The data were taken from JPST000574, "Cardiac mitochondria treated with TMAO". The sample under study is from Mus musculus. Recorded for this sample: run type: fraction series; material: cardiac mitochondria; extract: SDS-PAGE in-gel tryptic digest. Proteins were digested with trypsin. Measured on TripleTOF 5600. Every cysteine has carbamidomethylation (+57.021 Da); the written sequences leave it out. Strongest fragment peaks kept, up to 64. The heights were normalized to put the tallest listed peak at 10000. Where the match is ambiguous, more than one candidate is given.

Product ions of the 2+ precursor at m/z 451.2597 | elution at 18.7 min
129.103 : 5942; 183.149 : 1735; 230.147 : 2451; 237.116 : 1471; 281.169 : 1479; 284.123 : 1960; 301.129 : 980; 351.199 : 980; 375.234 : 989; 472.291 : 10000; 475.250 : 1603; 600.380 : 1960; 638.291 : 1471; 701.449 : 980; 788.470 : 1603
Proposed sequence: (+42.01)-ASTKPLSR
Certainty: near certain, 99%
Close rivals: none close
Modified residues: acetylation on the N-terminus
Elemental formula: C38H68N12O13
Precursor mass error: +2.2 ppm
Intensity explained: 46%
Bonds covered: 4 of 7
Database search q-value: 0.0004
Protein match: Oxaloacetate tautomerase FAHD1, mitochondrial (Fahd1, Q8R0F8)
Location: 2-9
Assignments: b3-H2O = 284.123, y3 = 375.234, y4 = 472.291, y5 = 600.380, y7 = 788.470